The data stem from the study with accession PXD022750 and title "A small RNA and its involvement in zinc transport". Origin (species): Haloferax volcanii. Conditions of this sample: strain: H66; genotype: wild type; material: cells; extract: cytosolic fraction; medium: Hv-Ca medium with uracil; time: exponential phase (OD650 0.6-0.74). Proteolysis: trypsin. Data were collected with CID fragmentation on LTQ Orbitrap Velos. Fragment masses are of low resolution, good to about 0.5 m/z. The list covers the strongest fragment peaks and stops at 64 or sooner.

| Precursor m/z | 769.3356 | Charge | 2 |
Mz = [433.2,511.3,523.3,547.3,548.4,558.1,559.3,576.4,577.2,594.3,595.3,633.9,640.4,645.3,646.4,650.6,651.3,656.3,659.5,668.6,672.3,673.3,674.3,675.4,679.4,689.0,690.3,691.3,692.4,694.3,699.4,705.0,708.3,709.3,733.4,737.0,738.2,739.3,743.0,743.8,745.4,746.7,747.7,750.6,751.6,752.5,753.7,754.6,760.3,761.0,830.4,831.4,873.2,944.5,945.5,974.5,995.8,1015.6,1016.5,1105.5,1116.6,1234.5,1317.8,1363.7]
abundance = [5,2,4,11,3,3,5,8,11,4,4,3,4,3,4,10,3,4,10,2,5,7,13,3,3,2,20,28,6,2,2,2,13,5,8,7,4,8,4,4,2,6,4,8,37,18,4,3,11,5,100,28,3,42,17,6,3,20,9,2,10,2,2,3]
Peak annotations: {"y3 +EER": 433.2, "y4 +N": 547.3, "y5 +W": 733.4, "y6 +P": 830.4, "y7 +N": 944.5, "y8 +A": 1015.6, "y9 +T": 1116.6, "y11++ +SN": 659.5, "b5": 523.3, "b6 +A": 594.3, "b7 +N": 708.3, "b10 +PWN": 1105.5, "b11 +E": 1234.5, "b12 +E": 1363.7, "y11-H2O++": 650.6, "b6-H2O": 576.4, "b6-NH3": 577.2, "b7-H2O": 690.3, "b7-NH3": 691.3, "b9-NH3": 974.5, "prec-H2O++": 760.3, "y4 isotope": 548.4, "b7-NH3 isotope": 692.4, "b7 isotope": 709.3, "y6 isotope": 831.4, "y7 isotope": 945.5, "y8 isotope": 1016.5}
Best hit: GYSNTANPWNEER, probability 99%
Molecular formula: C65H92N20O24
Theoretical neutral mass: 1536.6593 Da
Bond coverage: 10 of 12
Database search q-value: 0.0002
Measured neutral mass: 1536.657 Da
Residues whose order the peaks leave open: G1-Y2, S3-N4